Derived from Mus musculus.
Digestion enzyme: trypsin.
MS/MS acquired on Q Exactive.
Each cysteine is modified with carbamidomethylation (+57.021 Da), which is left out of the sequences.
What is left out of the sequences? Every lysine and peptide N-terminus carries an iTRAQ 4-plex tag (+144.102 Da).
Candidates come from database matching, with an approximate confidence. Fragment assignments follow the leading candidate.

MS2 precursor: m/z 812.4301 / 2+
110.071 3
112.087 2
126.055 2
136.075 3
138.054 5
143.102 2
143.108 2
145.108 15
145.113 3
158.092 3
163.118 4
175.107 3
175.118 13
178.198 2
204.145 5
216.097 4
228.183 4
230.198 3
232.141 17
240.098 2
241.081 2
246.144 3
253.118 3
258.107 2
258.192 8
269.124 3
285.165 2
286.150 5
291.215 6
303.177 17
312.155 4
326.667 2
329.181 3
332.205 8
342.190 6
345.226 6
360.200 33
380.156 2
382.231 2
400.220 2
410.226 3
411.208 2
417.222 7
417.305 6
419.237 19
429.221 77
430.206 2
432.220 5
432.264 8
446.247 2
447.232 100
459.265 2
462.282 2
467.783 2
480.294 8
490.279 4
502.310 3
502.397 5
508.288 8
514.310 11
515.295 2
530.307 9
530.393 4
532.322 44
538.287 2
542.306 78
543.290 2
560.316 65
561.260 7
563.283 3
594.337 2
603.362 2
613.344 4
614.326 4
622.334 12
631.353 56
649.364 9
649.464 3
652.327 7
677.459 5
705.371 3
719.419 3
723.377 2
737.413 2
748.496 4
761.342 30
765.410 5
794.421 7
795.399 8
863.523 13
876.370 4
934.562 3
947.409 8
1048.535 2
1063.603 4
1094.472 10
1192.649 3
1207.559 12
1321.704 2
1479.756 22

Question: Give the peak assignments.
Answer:
- 175.12: y1
- 303.18: y2
- 432.22: y3
- 561.26: y4
- 761.34: y6
- 876.37: y7
- 947.41: y8
- 1094.47: y9
- 1207.56: y10
- 417.31: b1
- 530.39: b2
- 677.46: b3
- 748.50: b4
- 863.52: b5
- 432.26: b5++
- 934.56: b6
- 467.78: b6++
- 1063.60: b7
- 1192.65: b8
- 1321.70: b9
- 158.09: y1-NH3
- 285.17: y2-H2O
- 286.15: y2-NH3
- 459.27: b6-NH3++
- 502.40: a2
- 649.46: a3
- 112.09: immonium R-NH3
- 145.11: intact tag

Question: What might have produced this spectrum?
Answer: KLFADAEEEQR - firm, 99%

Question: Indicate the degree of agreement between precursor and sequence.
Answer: Against the calculated m/z of 812.4327, the error is -3.2 ppm.

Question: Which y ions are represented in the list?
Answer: y1, y2, y3, y4, y6, y7, y8, y9 and y10.